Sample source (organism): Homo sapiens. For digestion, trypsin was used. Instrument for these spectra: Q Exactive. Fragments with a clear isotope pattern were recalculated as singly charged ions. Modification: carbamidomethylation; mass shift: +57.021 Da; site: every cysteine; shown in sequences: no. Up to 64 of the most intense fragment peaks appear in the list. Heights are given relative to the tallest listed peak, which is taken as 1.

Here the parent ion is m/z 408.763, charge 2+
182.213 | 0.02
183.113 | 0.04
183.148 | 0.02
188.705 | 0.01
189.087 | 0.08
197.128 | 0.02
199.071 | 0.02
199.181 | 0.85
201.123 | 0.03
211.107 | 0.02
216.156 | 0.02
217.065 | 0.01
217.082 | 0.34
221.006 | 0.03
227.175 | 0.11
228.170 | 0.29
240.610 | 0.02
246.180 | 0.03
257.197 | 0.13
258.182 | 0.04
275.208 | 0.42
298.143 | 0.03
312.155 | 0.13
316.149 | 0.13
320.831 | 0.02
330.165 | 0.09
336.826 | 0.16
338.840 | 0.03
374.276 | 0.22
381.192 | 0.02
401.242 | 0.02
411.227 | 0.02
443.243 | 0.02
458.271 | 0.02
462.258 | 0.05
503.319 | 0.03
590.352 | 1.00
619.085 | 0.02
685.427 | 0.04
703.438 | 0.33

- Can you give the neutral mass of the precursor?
  Computed: 815.511 Da. Method: (m/z − 1.00728) × 2.

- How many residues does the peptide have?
  Length: 7 residues.

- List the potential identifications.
  LLSEVKK (99%)

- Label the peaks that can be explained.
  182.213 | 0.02 ?
183.113 | 0.04 internal LS-H2O
183.148 | 0.02 ?
188.705 | 0.01 ?
189.087 | 0.08 internal SE-CO
197.128 | 0.02 ?
199.071 | 0.02 internal SE-H2O
199.181 | 0.85 a2
201.123 | 0.03 internal LS
211.107 | 0.02 ?
216.156 | 0.02 ?
217.065 | 0.01 ?
217.082 | 0.34 internal SE
221.006 | 0.03 ?
227.175 | 0.11 b2
228.170 | 0.29 internal VK
240.610 | 0.02 ?
246.180 | 0.03 ?
257.197 | 0.13 y2-H2O
258.182 | 0.04 y2-NH3
275.208 | 0.42 y2
298.143 | 0.03 ?
312.155 | 0.13 internal LSE-H2O
316.149 | 0.13 internal SEV
320.831 | 0.02 ?
330.165 | 0.09 internal LSE
336.826 | 0.16 ?
338.840 | 0.03 ?
374.276 | 0.22 y3
381.192 | 0.02 ?
401.242 | 0.02 ?
411.227 | 0.02 ?
443.243 | 0.02 b4
458.271 | 0.02 ?
462.258 | 0.05 ?
503.319 | 0.03 y4
590.352 | 1.00 y5
619.085 | 0.02 ?
685.427 | 0.04 y6-H2O
703.438 | 0.33 y6

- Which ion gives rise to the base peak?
  m/z 590.352 corresponds to y5, i.e. the last 5 residues (SEVKK), charge 1+.

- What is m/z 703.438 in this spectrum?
  The signal at m/z 703.438 corresponds to y6, namely the last 6 residues (LSEVKK), charge 1+.